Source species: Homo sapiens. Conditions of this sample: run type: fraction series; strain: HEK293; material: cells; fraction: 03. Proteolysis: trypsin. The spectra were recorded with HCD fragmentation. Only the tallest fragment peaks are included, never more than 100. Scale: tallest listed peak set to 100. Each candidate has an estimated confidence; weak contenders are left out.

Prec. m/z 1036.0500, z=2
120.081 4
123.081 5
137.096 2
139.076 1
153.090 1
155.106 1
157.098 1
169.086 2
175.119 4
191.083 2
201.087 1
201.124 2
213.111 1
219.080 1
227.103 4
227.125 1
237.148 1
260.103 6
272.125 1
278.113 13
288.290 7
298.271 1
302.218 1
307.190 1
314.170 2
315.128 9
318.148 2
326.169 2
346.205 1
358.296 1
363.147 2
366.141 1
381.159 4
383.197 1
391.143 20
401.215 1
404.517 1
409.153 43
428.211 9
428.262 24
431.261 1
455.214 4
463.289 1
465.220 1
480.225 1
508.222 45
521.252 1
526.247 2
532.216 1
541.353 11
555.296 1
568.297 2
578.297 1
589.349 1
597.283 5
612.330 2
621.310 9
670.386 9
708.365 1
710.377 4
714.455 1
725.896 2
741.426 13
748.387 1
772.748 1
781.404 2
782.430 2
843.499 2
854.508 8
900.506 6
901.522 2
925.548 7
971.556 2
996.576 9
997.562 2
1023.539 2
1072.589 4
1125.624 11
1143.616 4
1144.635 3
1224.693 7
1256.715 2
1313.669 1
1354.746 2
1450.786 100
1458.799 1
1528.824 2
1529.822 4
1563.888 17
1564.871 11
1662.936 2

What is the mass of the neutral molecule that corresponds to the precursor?
Neutral mass = 2 × (m/z − 1.00728) = 2070.085 Da.

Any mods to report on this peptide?
Yes; carbamylation on the N-terminus.

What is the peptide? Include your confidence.
[+43.0058]-FSMVLPEVEAALAEIPGVR
Confidence: 99%

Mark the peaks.
120.081 [F immonium]; 157.098 [GV internal]; 175.119 [y1]; 191.083 [b1]; 201.087 [EA internal]; 219.080 [SM internal]; 227.103 [PE internal]; 260.103 [b2-H2O]; 272.125 [EAA internal]; 278.113 [b2]; 314.170 [LAE internal]; 318.148 [SMV internal]; 326.169 [PEV internal]; 381.159 [a3]; 391.143 [b3-H2O]; 409.153 [b3]; 428.262 [y4]; 455.214 [PEVE internal]; 480.225 [a4]; 508.222 [b4]; 526.247 [PEVEA internal]; 597.283 [PEVEAA internal]; 621.310 [b5]; 670.386 [y6]; 725.896 [y14^2+]; 741.426 [y7]; 782.430 [y15^2+]; 854.508 [y8]; 925.548 [y9]; 996.576 [y10]; 1125.624 [y11]; 1224.693 [y12]; 1450.786 [y14]; 1563.888 [y15]; 1662.936 [y16]

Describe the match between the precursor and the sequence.
m/z (calc) = 1036.0483; error = +1.7 ppm.

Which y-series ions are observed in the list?
y1, y4, y6, y7, y8, y9, y10, y11, y12, y14, y15 and y16.

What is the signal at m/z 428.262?
It is y4 at m/z 428.262: the last 4 residues (PGVR), charge 1+.